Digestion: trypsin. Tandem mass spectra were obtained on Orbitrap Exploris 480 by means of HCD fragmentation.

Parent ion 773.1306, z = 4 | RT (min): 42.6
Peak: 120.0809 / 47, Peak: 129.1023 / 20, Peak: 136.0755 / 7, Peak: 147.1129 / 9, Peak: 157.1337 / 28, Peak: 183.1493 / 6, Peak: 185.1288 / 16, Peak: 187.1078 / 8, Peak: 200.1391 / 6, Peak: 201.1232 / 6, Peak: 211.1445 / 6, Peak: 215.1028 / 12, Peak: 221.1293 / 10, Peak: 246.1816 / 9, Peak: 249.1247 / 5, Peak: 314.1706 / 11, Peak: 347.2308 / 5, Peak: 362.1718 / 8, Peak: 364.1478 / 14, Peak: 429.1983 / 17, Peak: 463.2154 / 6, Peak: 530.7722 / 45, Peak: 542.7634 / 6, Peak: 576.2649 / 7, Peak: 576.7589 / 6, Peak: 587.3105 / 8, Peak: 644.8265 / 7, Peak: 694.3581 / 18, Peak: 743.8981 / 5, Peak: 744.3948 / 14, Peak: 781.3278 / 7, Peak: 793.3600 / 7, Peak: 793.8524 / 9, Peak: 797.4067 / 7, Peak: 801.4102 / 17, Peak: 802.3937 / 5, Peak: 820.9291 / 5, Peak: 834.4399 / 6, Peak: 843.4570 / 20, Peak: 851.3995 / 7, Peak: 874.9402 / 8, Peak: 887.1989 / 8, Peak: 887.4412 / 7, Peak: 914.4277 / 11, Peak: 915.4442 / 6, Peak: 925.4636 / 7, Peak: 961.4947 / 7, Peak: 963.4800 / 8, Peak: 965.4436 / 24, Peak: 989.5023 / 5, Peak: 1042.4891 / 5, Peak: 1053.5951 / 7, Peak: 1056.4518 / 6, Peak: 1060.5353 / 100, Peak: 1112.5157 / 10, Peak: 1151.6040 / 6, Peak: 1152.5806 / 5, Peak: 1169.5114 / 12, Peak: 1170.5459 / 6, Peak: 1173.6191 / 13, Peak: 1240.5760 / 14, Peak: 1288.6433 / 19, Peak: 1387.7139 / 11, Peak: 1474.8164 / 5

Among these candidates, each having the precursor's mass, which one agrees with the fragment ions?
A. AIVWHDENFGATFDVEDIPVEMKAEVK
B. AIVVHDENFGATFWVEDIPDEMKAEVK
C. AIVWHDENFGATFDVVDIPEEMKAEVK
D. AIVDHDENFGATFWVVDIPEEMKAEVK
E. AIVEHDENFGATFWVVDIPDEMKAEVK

The answer is AIVWHDENFGATFDVVDIPEEMKAEVK, option C. Number of matched b and y ions: 15 for A, 4 for B, 22 for C, 15 for D and 6 for E.

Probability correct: 99%
Interpreted peaks:
  120.0809 immonium F
  129.1023 y1-H2O
  147.1129 y1
  157.1337 a2
  183.1493 int IP-CO
  185.1288 b2
  187.1078 int DV-CO
  200.1391 int KA
  211.1445 int IP
  215.1028 int DV
  221.1293 int TF-CO
  246.1816 y2
  249.1247 int TF
  314.1706 int DVV
  362.1718 int FDV
  364.1478 int TFD
  429.1983 int DVVD
  463.2154 int TFDV
  530.7722 y9^2
  576.2649 b10-H2O^2
  576.7589 b10-NH3^2
  587.3105 y10^2
  644.8265 y11^2
  694.3581 y12^2
  743.8981 y13^2
  793.3600 b14-H2O^2
  793.8524 b14-NH3^2
  801.4102 y14^2
  834.4399 y7
  851.3995 b7
  874.9402 y15^2
  925.4636 y16^2
  963.4800 y8
  965.4436 b8
  989.5023 y18^2
  1060.5353 y9
  1112.5157 b9
  1173.6191 y10
  1240.5760 b11
  1288.6433 y11
  1387.7139 y12
Likely interfering peptide: TKAESLNVPIISEQEFLAKLS/3 at m/z 773.10, with y3 347.2308, b8 843.4570, b10 1053.5951, y13 1474.8164